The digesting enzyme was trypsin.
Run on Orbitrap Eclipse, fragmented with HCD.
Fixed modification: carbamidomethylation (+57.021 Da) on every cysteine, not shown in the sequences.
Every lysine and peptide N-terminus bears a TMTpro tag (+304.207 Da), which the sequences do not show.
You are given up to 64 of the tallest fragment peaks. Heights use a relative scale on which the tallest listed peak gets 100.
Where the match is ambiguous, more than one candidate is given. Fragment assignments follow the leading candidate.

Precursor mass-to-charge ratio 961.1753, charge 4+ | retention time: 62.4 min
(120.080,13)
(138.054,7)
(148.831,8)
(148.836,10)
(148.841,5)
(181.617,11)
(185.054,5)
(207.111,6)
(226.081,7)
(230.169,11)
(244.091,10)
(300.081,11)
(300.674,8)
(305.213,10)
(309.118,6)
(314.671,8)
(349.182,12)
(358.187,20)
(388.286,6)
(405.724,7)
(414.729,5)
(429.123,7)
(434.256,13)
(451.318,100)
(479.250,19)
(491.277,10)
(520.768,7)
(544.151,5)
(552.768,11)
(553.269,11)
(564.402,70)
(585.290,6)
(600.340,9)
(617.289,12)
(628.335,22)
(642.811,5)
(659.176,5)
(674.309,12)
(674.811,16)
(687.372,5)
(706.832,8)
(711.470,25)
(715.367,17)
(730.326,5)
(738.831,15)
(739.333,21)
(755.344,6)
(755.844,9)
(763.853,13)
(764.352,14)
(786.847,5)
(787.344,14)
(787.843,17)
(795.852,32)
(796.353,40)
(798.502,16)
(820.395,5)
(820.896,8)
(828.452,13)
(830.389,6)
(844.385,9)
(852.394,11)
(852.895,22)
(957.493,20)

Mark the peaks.
immonium F 120.08
int(EN-H2O) 226.08
int(EN) 244.09
cleaved tag 305.21
b3²⁺ 314.67
b4-H2O²⁺ 349.18
b4²⁺ 358.19
b5-H2O²⁺ 405.72
b5²⁺ 414.73
b1 434.26
y1 451.32
b6²⁺ 479.25
b2 491.28
b7²⁺ 552.77
b7²⁺+i 553.27
y2 564.40
a3 600.34
b8²⁺ 617.29
b3 628.34
b9²⁺ 674.31
b9²⁺+i 674.81
a4 687.37
y3 711.47
b4 715.37
b10²⁺ 738.83
b10²⁺+i 739.33
b11-H2O²⁺ 786.85
b11-NH3²⁺ 787.34
b11-NH3²⁺+i 787.84
b11²⁺ 795.85
b11²⁺+i 796.35
y4 798.50
b5 828.45
b12²⁺ 852.39
b12²⁺+i 852.90
b6 957.49

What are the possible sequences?
EGHSLEM(+15.99)ENENLVENGADS(+79.97)DEDDNSFLK
Match confidence: 0.95

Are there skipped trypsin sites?
No missed cleavages.